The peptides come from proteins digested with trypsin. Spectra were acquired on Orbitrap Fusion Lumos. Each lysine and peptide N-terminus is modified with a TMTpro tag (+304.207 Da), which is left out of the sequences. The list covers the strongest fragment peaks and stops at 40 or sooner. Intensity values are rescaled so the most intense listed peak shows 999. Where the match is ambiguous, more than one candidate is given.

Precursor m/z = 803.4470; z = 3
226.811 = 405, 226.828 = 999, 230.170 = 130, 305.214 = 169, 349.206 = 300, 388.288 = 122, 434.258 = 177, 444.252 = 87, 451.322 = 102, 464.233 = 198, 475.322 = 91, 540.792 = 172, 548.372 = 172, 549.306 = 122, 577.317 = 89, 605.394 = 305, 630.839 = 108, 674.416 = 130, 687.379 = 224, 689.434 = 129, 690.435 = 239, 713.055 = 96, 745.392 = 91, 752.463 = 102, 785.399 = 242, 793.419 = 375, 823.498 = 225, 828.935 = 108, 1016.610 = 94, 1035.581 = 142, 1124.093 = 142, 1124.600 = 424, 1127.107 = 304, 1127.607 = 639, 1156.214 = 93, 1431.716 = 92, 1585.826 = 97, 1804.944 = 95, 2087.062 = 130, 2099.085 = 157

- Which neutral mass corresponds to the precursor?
  2407.319 Da [(m/z − 1.00728) × 3].

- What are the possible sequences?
  EAHALRDYLPDAFGPK
Certainty: 0.99

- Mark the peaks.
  [(305.214, "intact tag"), (434.258, "b1"), (451.322, "y1"), (540.792, "b7-NH3^2"), (548.372, "y2"), (549.306, "b7^2"), (605.394, "y3"), (630.839, "b8^2"), (687.379, "b9^2"), (752.463, "y4"), (793.419, "b11^2"), (823.498, "y5"), (828.935, "b12^2"), (1035.581, "y7"), (1585.826, "b11")]

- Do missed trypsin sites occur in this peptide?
  The peptide has 1, after R6.

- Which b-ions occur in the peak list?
  b1, b7, b8, b9, b11 and b12.

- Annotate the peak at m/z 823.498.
  m/z 823.498 corresponds to y5, i.e. the last 5 residues (AFGPK), charge 1+.